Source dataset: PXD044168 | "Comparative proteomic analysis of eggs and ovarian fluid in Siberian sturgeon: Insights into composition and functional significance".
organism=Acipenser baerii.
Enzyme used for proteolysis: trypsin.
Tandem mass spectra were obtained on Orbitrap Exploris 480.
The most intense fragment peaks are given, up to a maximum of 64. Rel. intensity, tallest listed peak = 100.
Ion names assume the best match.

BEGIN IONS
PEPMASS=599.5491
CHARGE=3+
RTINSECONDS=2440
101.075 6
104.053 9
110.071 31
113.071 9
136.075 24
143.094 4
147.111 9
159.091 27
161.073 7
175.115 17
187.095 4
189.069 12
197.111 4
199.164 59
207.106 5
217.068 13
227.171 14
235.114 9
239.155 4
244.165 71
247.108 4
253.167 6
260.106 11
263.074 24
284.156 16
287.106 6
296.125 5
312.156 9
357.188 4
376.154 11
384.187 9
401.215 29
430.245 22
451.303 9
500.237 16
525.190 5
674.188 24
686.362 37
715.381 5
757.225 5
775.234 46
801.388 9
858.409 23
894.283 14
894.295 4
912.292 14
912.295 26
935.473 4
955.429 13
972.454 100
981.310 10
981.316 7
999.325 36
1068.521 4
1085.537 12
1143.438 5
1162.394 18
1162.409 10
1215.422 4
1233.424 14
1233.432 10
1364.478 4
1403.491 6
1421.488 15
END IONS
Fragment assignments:
y4 525.190
y5 674.188
y6 775.234
y7 912.295
y8 999.325
y9 1162.394
y10 1233.424
y11 1364.478
y12 1421.488
b3 376.154
y6-H2O 757.225
y7-H2O 894.283
y8-H2O 981.316
y10-H2O 1215.422
y12-H2O 1403.491
b3-CH4SO 312.156
GMA internal 260.106
immonium M 104.053
immonium H 110.071
immonium Y 136.075
Sequence: M[Oxidation]DIGMAYSHTC[Methylthio]SNC[Methylthio]R
Estimated probability: 99%
Molecular formula: C68H109N21O24S6; Mass error: -1.3 ppm; Intensity explained: 32%; Bonds covered: 9 of 14; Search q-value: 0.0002; Precursor neutral mass: 1795.625 Da